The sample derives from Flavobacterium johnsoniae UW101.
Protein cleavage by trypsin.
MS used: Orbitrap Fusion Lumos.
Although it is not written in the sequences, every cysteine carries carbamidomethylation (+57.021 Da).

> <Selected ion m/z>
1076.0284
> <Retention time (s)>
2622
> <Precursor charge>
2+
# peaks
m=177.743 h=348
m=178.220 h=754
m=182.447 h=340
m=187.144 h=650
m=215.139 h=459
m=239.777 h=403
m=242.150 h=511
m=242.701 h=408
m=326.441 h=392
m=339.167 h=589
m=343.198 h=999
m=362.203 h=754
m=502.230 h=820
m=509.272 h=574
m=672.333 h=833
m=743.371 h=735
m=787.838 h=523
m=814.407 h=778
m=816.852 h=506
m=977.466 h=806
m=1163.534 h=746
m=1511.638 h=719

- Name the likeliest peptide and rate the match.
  {"TLQLALSCTGEYAAYFGGTK": "99%"}

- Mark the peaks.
  a2: 187.144
b2: 215.139
int LQ: 242.150
b3: 343.198
y4: 362.203
y5: 509.272
y6: 672.333
y7: 743.371
y8: 814.407
y9: 977.466
y11: 1163.534
y14: 1511.638

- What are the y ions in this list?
  y4, y5, y6, y7, y8, y9, y11 and y14.

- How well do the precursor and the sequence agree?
  m/z (calc) = 1076.0250; error = +3.2 ppm.

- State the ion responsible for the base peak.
  Peak m/z 343.198 -> b3: the first 3 residues (TLQ), charge 1+.

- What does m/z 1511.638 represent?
  The peak at m/z 1511.638 is assigned to y14, which represents the last 14 residues (SCTGEYAAYFGGTK), charge 1+.